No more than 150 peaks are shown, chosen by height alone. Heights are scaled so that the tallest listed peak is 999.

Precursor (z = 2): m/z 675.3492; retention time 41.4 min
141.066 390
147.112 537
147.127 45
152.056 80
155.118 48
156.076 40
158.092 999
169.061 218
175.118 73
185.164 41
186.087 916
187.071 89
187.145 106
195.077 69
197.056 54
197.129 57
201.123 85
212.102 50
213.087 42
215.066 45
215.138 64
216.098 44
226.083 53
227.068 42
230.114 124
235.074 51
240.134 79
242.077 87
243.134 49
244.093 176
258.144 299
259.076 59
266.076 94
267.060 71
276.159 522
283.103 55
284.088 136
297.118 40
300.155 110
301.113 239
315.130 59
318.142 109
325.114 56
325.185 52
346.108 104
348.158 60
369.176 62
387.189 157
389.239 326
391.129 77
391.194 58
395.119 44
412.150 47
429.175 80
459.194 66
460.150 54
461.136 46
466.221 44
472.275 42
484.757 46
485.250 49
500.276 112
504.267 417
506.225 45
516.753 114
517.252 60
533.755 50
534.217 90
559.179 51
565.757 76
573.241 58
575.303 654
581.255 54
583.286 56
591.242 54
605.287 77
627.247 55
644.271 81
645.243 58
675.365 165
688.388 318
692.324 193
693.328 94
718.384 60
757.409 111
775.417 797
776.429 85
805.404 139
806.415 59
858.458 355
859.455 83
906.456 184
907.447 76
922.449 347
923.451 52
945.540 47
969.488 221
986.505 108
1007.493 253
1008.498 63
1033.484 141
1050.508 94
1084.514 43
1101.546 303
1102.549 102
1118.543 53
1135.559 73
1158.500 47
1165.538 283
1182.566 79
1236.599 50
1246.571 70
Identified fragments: 175.118 [y1], 391.194 [y3], 506.225 [y4], 605.287 [y5], 692.324 [y6], 805.404 [y7], 906.456 [y8], 1007.493 [y9], 1135.559 [y10], 1236.599 [y11], 215.138 [b2], 158.092 [y1-NH3], 1118.543 [y10-NH3], 197.129 [b2-H2O], 325.185 [b3-H2O], 187.145 [a2], 693.328 [y6 M+1], 1008.498 [y9 M+1]
Best match: ITQTTLSVDDTR
Confidence in the match: 0.99
Mods: none
Formula: C55H96N16O23
Monoisotopic mass: 1348.6834 Da
Error: +0.3 ppm
Share of listed intensity explained: 17%
Bonds covered: 10 of 11
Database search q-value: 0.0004
From protein: 4-hydroxy-3-methylbut-2-enyl diphosphate reductase (ispH, Q1LFP0)
Residues: 161-172
Observed mass: 1348.684 Da
Peptide ends: one end was not made by the enzyme
Order not shown by the fragments: D10-T11

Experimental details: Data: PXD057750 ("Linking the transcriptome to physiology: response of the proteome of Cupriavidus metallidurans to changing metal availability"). The analysed material came from Cupriavidus metallidurans CH34. The sample: medium: Tris-buffered mineral salt medium with sodium gluconate. Proteolytic enzyme: trypsin. Acquisition details: instrument Orbitrap Exploris 480, fragmentation HCD.